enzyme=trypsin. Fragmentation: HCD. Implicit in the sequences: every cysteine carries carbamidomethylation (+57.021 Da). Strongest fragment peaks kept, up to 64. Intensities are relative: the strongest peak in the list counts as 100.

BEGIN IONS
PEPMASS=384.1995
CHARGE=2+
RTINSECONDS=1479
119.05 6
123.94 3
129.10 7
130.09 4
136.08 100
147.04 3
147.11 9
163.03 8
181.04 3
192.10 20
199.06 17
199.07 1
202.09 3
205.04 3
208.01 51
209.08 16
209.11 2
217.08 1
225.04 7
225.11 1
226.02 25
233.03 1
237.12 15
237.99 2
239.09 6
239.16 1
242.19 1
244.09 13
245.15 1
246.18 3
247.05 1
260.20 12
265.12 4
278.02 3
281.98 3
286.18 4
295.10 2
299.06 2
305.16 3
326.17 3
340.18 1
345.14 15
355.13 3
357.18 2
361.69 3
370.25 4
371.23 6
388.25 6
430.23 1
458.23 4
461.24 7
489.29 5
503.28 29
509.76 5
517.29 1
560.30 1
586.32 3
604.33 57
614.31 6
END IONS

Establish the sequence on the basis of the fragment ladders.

The precursor m/z of 384.1995 at charge 2+ translates to a neutral mass of 766.384 Da.

Starting from water plus a proton (19.018), the y series reads from the C-terminus:
y1 147.11: +128.09 = K
y2 260.20: +113.09 = L/I
y3 388.25: +128.05 = Q
y4 503.28: +115.03 = D
y5 604.33: +101.05 = T
Last y ion to MH+: 163.06 = Y

The matching peptide is YTDQLK; 766.386 Da is its calculated mass. These steps cannot tell L from I.

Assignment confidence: firm
Assigned peaks: y1-H2O 129.10 | y1-NH3 130.09 | immonium Y 136.08 | y1 147.11 | int. TD 217.08 | a2 237.12 | y2-H2O 242.19 | int. DQ 244.09 | y2 260.20 | b2 265.12 | int. TDQ 345.14 | int. DQL 357.18 | y3-H2O 370.25 | y3-NH3 371.23 | y3 388.25 | int. TDQL 458.23 | y4 503.28 | y5-H2O 586.32 | y5 604.33